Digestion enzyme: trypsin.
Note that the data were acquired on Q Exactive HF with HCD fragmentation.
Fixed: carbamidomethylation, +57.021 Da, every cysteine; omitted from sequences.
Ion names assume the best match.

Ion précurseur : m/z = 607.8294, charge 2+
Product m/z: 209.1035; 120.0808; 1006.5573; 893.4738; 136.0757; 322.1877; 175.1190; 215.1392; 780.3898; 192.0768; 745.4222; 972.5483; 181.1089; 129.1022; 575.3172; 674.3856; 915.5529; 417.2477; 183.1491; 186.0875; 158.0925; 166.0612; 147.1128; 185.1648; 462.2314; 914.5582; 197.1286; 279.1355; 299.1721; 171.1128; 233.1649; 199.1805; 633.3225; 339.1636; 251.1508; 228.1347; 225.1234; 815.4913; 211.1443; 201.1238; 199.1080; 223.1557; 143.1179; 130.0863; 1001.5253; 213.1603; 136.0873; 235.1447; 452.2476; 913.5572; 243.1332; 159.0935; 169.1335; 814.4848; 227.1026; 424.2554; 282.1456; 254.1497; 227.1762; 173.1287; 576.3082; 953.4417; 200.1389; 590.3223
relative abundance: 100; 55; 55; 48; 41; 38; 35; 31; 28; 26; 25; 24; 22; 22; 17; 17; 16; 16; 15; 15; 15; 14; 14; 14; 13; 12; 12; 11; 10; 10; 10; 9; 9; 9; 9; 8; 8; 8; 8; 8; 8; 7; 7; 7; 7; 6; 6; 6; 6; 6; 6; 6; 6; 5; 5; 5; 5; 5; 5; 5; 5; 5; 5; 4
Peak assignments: y1 175.1190 | y3 417.2477 | y5 633.3225 | y6 780.3898 | y7 893.4738 | y8 1006.5573 | b2 209.1035 | b3 322.1877 | y1-NH3 158.0925 | a2 181.1089 | internal LL-CO 199.1805 | internal LE-CO 215.1392 | internal HL-CO 223.1557 | internal LE-H2O 225.1234 | internal LL 227.1762 | internal LE 243.1332 | internal HL 251.1508 | F immonium 120.0808
First choice: AHLLFTDLER - very high, 99%
Chemical formula: C55H87N15O16
Bond coverage: 6 of 9
Precursor neutral mass: 1213.644 Da